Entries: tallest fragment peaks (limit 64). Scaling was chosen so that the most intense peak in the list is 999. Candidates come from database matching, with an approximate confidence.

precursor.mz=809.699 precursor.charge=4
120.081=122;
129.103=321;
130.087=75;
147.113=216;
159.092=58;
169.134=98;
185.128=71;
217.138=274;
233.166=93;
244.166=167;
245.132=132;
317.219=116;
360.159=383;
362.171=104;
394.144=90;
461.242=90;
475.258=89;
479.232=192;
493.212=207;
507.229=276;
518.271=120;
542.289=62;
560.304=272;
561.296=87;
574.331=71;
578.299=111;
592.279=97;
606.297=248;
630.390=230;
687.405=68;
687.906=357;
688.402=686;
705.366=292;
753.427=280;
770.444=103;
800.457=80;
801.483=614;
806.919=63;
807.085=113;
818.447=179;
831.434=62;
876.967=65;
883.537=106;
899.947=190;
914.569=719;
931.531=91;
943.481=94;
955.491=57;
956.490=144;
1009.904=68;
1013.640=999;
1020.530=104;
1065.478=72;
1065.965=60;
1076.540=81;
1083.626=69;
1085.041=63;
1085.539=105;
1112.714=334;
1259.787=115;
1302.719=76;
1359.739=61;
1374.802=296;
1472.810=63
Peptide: DLNAHGLDKIHENINNIQISILNGEILPK
Posterior probability: 0.90
Mods: none; Calculated mass: 3234.7361 Da; Share of listed intensity explained: 13%; Cleavages seen: 7 of 28; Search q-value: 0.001; Protein: Asparagine synthase (MMP1084, Q6LYA7); Organism: Methanococcus maripaludis; Order not fixed by the main ion series: D1-N16, I19-I21, N23-L27
Peak labels:
120.081=122 = ?;
129.103=321 = y1-H2O;
130.087=75 = y1-NH3;
147.113=216 = y1;
159.092=58 = ?;
169.134=98 = ?;
185.128=71 = ?;
217.138=274 = ?;
233.166=93 = ?;
244.166=167 = y2;
245.132=132 = ?;
317.219=116 = ?;
360.159=383 = ?;
362.171=104 = ?;
394.144=90 = ?;
461.242=90 = ?;
475.258=89 = ?;
479.232=192 = ?;
493.212=207 = ?;
507.229=276 = ?;
518.271=120 = ?;
542.289=62 = ?;
560.304=272 = ?;
561.296=87 = ?;
574.331=71 = ?;
578.299=111 = ?;
592.279=97 = ?;
606.297=248 = ?;
630.390=230 = ?;
687.405=68 = ?;
687.906=357 = ?;
688.402=686 = ?;
705.366=292 = ?;
753.427=280 = ?;
770.444=103 = y7;
800.457=80 = ?;
801.483=614 = ?;
806.919=63 = ?;
807.085=113 = ?;
818.447=179 = ?;
831.434=62 = ?;
876.967=65 = ?;
883.537=106 = y8;
899.947=190 = b16++;
914.569=719 = ?;
931.531=91 = ?;
943.481=94 = ?;
955.491=57 = ?;
956.490=144 = b17++;
1009.904=68 = ?;
1013.640=999 = ?;
1020.530=104 = b18++;
1065.478=72 = ?;
1065.965=60 = ?;
1076.540=81 = ?;
1083.626=69 = ?;
1085.041=63 = ?;
1085.539=105 = ?;
1112.714=334 = ?;
1259.787=115 = ?;
1302.719=76 = ?;
1359.739=61 = ?;
1374.802=296 = ?;
1472.810=63 = ?
Looks chimeric with: IMDFVVLLKNEGIK (2+), giving b2 at 245.132; y3 at 317.219; b3 at 360.159; b4 at 507.229; y5 at 560.304; b5 at 606.297; y6 at 688.402; b6 at 705.366; y7 at 801.483; b7 at 818.447; y8 at 914.569; b8 at 931.531; y9 at 1013.640; y10 at 1112.714; b11 at 1302.719; b12 at 1359.739; y12 at 1374.802

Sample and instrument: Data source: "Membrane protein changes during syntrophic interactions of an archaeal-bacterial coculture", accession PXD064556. The study covers Nitratidesulfovibrio vulgaris str. Hildenborough and Methanococcus maripaludis S2. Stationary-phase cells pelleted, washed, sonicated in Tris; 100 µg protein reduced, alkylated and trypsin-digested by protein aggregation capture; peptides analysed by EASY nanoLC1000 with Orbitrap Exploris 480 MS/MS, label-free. Recorded for this sample: treatment: monoculture; material: whole cells; medium: CCMA medium, anaerobic, 37 °C; time: stationary phase. The digest was prepared with trypsin. MS instrument: Orbitrap Exploris 480 | fragmentation: HCD.